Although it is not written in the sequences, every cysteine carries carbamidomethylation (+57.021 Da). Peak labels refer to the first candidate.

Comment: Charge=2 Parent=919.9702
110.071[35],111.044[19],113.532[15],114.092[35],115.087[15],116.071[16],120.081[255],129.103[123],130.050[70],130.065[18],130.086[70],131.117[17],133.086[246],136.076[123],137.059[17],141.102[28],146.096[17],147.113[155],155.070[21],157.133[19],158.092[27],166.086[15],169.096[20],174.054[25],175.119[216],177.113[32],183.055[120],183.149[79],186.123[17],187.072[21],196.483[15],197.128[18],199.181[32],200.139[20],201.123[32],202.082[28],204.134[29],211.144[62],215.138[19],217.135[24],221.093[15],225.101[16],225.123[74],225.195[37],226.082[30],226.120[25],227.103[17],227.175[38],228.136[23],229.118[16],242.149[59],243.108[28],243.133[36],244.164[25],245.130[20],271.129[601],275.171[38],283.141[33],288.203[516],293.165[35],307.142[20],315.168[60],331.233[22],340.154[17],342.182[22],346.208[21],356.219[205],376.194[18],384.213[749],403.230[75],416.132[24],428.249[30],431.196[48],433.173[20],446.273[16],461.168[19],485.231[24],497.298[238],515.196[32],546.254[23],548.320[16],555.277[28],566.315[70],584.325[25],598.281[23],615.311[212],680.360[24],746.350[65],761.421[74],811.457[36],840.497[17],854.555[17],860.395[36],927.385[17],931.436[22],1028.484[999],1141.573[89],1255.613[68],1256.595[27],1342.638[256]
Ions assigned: 114.092 -> a1, 141.102 -> int(PA-28), 158.092 -> y1-17, 169.096 -> int(PA), 175.119 -> y1, 183.149 -> int(LP-28), 199.181 -> int(LL-28), 200.139 -> int(NL-28), 201.123 -> int(LS), 202.082 -> int(SN), 211.144 -> int(LP), 227.175 -> int(LL), 228.136 -> int(NL), 229.118 -> int(DL), 243.133 -> a2, 271.129 -> b2, 283.141 -> int(PAN), 288.203 -> y2, 315.168 -> int(LSN), 356.219 -> a3, 384.213 -> b3, 403.230 -> y3, 428.249 -> int(LLSN), 497.298 -> b4, 566.315 -> b5-18, 584.325 -> b5, 598.281 -> y5-17, 615.311 -> y5, 680.360 -> b6-18, 746.350 -> y6, 811.457 -> b7, 860.395 -> y7, 931.436 -> y8, 1028.484 -> y9, 1141.573 -> y10, 1255.613 -> y11, 1342.638 -> y12
Match: [+27.9949]-IELLSNLPANMPDDLR
Estimated probability: 90%
Monoisotopic mass: 1837.9244 Da | Intensity explained: 67% | Backbone bonds with an ion: 13 of 15 | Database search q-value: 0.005 | Source protein: ATP-dependent helicase brm (LOC118262304, A0A2H1W267) | Position in protein: 521-536 | Taxon: Spodoptera frugiperda | Observed mass: 1837.926 Da | Residues the ladder does not order: I1-E2, P12-D13

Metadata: The study's record names Spodoptera frugiperda and Trichoplusia ni. Conditions of this sample: strain: Sf21; material: cells; extract: tryptic peptides, high pH reversed-phase prefractionated; method: MaxQuant Andromeda peak list, HCD FTMS. Peptides were generated by digestion with trypsin. Fragment m/z values are singly charged equivalents where a charge could be assigned, and as recorded otherwise.